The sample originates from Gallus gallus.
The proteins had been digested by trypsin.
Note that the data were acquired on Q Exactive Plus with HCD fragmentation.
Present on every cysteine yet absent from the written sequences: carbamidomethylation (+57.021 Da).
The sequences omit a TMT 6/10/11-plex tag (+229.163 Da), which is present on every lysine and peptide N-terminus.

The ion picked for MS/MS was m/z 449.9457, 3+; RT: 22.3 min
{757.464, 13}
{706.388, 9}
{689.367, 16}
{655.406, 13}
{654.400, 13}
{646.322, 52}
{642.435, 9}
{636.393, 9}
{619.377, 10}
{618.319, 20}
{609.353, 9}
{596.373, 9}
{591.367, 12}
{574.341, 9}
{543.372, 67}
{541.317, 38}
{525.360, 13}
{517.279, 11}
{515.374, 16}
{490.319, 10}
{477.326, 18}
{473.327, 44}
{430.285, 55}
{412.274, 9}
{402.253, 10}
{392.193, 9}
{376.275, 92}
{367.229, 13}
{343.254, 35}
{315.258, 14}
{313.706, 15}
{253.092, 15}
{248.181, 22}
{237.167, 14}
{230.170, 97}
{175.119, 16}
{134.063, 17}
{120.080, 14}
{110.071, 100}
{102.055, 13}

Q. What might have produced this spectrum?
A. ISLVDNTK
Assignment confidence: 99%

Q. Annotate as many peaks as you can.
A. 230.170 (cleaved tag), 315.258 (a1), 343.254 (b1), 376.275 (y1), 412.274 (b2-H2O), 430.285 (b2), 477.326 (y2), 515.374 (a3), 525.360 (b3-H2O), 543.372 (b3), 574.341 (y3-NH3), 591.367 (y3), 642.435 (b4), 689.367 (y4-NH3), 706.388 (y4), 757.464 (b5)

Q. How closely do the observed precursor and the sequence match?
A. We calculate m/z 449.9464, so the error is -1.7 ppm.

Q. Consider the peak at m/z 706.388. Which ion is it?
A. m/z 706.388 is labelled y4, which refers to the last 4 residues (DNTK), charge 1+.

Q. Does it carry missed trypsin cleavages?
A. No, none.